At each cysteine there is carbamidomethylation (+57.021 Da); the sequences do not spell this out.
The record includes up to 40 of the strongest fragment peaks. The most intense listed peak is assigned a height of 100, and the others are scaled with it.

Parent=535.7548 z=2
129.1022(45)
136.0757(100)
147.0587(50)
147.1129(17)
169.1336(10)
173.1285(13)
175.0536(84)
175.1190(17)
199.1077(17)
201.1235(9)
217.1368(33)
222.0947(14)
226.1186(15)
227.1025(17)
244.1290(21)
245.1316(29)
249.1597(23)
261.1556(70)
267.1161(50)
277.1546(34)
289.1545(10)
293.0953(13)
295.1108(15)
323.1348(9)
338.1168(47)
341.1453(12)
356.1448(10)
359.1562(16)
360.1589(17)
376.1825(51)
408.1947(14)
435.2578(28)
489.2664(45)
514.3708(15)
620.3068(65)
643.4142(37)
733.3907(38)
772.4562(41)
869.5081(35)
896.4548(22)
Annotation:
ion	m/z
y1 +K	147.1129
y2 +N	261.1556
y3 +D	376.1825
y4 +L	489.2664
y5 +M	620.3068
y6 +L	733.3907
y7 +Y	896.4548
b1 +(+43.01)-M	175.0536
b2 +Y	338.1168
y1-H2O	129.1022
y2-NH3	244.1290
y3-NH3	359.1562
a1	147.0587
int(LM-CO)	217.1368
int(LM)	245.1316
int(YL-CO)	249.1597
int(YL)	277.1546
int(MLD)	360.1589
int(YLM)	408.1947
immonium Y	136.0757
Top hit: (+43.01)-MYLMLDNK
Confidence: 99%
Chemical formula: C46H75N11O14S2
Theoretical neutral mass: 1069.4936 Da
Mass error: +1.3 ppm
Share of listed intensity explained: 68%
Protein's organism: Homo sapiens
Stretches of unproven order: none

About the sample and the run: The biological material was derived from Homo sapiens. Conditions of this sample: clinical group: histologically normal; time: adult; material: CD4+ T cells; extract: basic reversed-phase peptide fractionation; method: basic reversed-phase fractionation, LTQ Orbitrap Elite; fraction: 21. The peptides result from digestion with trypsin. Fragmentation: HCD.